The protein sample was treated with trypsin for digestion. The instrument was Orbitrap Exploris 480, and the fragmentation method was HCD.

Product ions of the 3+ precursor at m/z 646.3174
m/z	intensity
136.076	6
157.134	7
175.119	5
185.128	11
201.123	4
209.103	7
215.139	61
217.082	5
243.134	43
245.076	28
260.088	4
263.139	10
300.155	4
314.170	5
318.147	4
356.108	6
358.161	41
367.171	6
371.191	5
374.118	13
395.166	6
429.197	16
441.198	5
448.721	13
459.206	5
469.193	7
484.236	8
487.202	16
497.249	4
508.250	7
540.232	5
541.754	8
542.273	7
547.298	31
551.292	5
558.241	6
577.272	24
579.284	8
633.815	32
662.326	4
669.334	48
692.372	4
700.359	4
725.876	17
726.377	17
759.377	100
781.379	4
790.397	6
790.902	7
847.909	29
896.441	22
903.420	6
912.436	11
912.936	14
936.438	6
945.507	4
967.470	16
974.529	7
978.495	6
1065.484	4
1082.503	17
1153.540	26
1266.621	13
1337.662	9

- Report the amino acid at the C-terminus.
  That is phenylalanine (F).

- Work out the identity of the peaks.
  263.139  y2 +PF
547.298  y5 +GAR
662.326  y6 +D
759.377  y7 +P
896.441  y8 +H
448.721  y8(2+)
967.470  y9 +A
484.236  y9(2+)
1082.503  y10 +D
541.754  y10(2+)
1153.540  y11 +A
577.272  y11(2+)
1266.621  y12 +L
633.815  y12(2+)
1337.662  y13 +A
669.334  y13(2+)
725.876  y14(2+) +L
790.397  y15(2+) +E
847.909  y16(2+) +D
912.436  y17(2+) +E
243.134  b2 +IE
358.161  b3 +D
487.202  b4 +E
371.191  y7-H2O(2+)
903.420  y17-H2O(2+)
469.193  b4-H2O
215.139  a2
459.206  a4
157.134  internal LA-CO
185.128  internal LA
209.103  internal AH
217.082  internal ED-CO
245.076  internal ED
300.155  internal LAD
314.170  internal ELA
356.108  internal EDE-H2O
374.118  internal EDE
395.166  internal ADAH
429.197  internal DELA
497.249  internal PDGAR
726.377  y14(2+)+i
790.902  y15(2+)+i
912.936  y17(2+)+i

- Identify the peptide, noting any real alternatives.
  IEDELALADAHPDGARPF, probability 0.99

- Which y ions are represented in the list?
  y2, y5, y6, y7, y8, y9, y10, y11, y12, y13, y14, y15, y16 and y17.

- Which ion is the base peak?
  m/z 759.377 = y7; the last 7 residues (PDGARPF), charge 1+.

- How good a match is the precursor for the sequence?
  The computed m/z is 646.3182; the error is therefore -1.2 ppm.

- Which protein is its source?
  2-methylcitrate dehydratase (Pden_1348, A1B1Q8), residues 426 to 443.